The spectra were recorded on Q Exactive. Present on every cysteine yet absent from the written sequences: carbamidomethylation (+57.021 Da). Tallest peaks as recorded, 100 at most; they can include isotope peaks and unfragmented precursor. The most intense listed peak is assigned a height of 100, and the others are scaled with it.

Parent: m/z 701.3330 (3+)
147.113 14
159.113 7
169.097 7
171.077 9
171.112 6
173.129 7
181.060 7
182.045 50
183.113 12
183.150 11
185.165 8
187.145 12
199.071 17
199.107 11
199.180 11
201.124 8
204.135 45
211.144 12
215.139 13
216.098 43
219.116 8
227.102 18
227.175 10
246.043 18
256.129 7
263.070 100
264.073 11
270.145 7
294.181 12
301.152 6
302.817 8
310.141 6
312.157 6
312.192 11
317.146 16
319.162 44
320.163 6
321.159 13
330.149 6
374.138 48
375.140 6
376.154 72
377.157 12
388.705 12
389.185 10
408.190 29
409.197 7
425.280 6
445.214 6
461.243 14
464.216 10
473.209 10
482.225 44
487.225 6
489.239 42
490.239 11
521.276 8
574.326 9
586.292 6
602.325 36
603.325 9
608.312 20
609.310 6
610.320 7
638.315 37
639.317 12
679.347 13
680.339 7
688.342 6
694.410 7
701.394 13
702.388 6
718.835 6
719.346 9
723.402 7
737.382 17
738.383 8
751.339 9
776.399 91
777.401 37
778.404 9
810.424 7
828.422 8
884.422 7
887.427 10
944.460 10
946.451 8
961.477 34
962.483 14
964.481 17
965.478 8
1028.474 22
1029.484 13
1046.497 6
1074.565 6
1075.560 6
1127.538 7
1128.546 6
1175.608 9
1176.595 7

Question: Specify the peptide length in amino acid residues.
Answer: Length: 19 residues.

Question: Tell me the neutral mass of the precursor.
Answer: In daltons, 2100.977, from (m/z − 1.00728) × 3.

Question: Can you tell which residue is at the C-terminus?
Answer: The residue is lysine (K).

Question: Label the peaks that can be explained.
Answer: 147.113 (y1) | 204.135 (y2) | 319.162 (y3) | 482.225 (y4) | 638.315 (y6) | 737.382 (y7) | 884.422 (y8) | 1028.474 (y10) | 1127.538 (y11) | 263.070 (b2) | 376.154 (b3) | 489.239 (b4) | 602.325 (b5) | 828.422 (b7) | 301.152 (y3-18) | 464.216 (y4-18) | 964.481 (y10-64) | 199.071 (b2-64) | 312.157 (b3-64) | 461.243 (a4) | 574.326 (a5) | 320.163 (GVY internal) | 374.138 (PEM(ox) internal) | 473.209 (PEM(ox)V internal) | 487.225 (LPEM(ox) internal) | 264.073 (b2 13C) | 375.140 (PEM(ox) internal 13C) | 377.157 (b3 13C) | 490.239 (b4 13C) | 603.325 (b5 13C) | 639.317 (y6 13C) | 738.383 (y7 13C) | 965.478 (y10-64 13C) | 1029.484 (y10 13C) | 1128.546 (y11 13C)

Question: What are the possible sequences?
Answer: DM(ox)IILPEM(ox)VGSM(ox)VGVYN(deam)GK
Match confidence: confident, 99%

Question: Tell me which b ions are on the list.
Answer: b2, b3, b4, b5 and b7.

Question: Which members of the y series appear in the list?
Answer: y1, y2, y3, y4, y6, y7, y8, y10 and y11.

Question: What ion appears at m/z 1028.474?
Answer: That peak, m/z 1028.474, is y10: the last 10 residues (GSMVGVYNGK), charge 1+.

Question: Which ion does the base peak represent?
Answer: m/z 263.070: b2, the first 2 residues (DM), charge 1+.